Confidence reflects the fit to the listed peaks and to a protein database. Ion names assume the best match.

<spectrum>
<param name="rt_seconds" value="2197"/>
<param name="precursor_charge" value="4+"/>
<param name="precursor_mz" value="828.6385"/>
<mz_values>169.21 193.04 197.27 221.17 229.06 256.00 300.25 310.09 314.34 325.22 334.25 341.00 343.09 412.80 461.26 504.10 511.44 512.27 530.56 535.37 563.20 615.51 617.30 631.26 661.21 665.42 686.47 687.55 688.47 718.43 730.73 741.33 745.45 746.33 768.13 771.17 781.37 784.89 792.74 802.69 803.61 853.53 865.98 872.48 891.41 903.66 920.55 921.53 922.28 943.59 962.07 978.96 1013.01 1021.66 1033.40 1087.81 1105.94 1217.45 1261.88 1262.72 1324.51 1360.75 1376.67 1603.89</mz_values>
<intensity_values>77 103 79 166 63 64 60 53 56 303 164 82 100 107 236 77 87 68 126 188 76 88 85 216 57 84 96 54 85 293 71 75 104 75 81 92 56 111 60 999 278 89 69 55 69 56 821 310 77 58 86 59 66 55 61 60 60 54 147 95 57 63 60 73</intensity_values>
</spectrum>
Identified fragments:
| m/z | ion |
|---|---|
| 615.51 | y5 |
| 686.47 | y6 |
| 920.55 | y8 |
| 1261.88 | y11 |
| 718.43 | y13^2 |
| 1603.89 | y15 |
| 802.69 | y15^2 |
| 221.17 | b2 |
| 334.25 | b3 |
| 530.56 | b5 |
| 745.45 | b7 |
| 193.04 | a2 |
| 687.55 | y6 iso1 |
| 921.53 | y8 iso1 |
| 1262.72 | y11 iso1 |
Peptide call: GYLPVQSVLESDCSETPASSPMLPHADTHSR (prob. 90%)
PTMs: none | Elemental formula: C140H219N39O50S2 | Precursor mass error: +0.4 ppm | Measured neutral mass: 3310.525 Da

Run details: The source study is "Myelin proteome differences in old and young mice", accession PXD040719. The sample was sourced from Mus musculus. Sample details: strain: C57BL/6J; material: sciatic nerve myelin fraction (pooled nerves); extract: myelin isolated by sucrose gradient ultracentrifugation. Proteolytic enzyme: trypsin. MS/MS on Orbitrap Fusion Lumos, fragmentation by HCD. The fragment scans are low resolution (about ±0.5 m/z).